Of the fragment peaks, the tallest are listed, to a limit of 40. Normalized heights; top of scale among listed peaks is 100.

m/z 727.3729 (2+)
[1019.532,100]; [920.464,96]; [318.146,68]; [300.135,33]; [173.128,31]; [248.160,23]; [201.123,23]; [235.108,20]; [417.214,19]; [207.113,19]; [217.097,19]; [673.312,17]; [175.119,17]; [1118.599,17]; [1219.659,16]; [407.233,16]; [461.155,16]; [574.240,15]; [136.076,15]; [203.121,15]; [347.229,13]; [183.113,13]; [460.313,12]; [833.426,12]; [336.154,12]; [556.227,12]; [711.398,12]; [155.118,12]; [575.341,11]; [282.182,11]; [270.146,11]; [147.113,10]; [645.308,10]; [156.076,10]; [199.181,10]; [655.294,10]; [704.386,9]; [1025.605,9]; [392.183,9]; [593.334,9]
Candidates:
  FSTVVSEEDLVTK, high
Elemental formula: C64H104N14O24 | Precursor mass error: -2.4 ppm | Explained intensity: 69% | Backbone bonds with an ion: 11 of 12 | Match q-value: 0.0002 | Measured neutral mass: 1452.731 Da
Fragment matches: y9 1019.532; y8 920.464; b3-H2O 318.146; internal-TV-CO 173.128; y2 248.160; internal-TV 201.123; b2 235.108; y7++ 417.214; a2 207.113; b2-H2O 217.097; y10 1118.599; y11 1219.659; internal-SEED 461.155; y3 347.229; internal-TV-H2O 183.113; y4 460.313; y7 833.426; b3 336.154; y5 575.341; y1 147.113; y6 704.386

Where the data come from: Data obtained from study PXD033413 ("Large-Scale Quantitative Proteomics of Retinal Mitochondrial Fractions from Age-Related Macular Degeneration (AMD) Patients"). Organism of origin: Homo sapiens. Digestion protease: trypsin. Instrument = Orbitrap Fusion Lumos.